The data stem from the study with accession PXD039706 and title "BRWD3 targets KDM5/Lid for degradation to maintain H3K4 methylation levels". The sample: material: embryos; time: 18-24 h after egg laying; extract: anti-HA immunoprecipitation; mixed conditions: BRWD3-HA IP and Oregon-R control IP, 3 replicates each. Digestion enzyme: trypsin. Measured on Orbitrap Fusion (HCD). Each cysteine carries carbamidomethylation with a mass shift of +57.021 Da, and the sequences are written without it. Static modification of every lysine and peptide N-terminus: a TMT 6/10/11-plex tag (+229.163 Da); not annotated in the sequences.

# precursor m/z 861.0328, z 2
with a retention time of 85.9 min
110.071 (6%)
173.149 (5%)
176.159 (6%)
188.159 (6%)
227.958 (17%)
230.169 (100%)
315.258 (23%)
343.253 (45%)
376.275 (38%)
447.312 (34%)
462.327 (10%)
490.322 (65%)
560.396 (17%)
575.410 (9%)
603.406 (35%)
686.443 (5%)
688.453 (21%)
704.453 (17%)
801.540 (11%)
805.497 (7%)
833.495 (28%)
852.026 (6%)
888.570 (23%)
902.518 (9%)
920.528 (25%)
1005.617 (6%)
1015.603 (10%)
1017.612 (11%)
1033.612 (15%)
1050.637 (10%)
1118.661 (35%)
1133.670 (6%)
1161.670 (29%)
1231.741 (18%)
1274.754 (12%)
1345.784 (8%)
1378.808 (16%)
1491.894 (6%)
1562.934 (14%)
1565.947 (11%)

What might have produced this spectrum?
LFITESLQIAK 0.99

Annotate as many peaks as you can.
tag ion at 230.169; a1 at 315.258; b1 at 343.253; y1 at 376.275; y2 at 447.312; a2 at 462.327; b2 at 490.322; y3 at 560.396; a3 at 575.410; b3 at 603.406; b4-H2O at 686.443; y4 at 688.453; b4 at 704.453; y5 at 801.540; a5 at 805.497; b5 at 833.495; prec-H2O^2 at 852.026; y6 at 888.570; b6-H2O at 902.518; b6 at 920.528; a7 at 1005.617; b7-H2O at 1015.603; y7 at 1017.612; b7 at 1033.612; y8 at 1118.661; a8 at 1133.670; b8 at 1161.670; y9 at 1231.741; b9 at 1274.754; b10 at 1345.784; y10 at 1378.808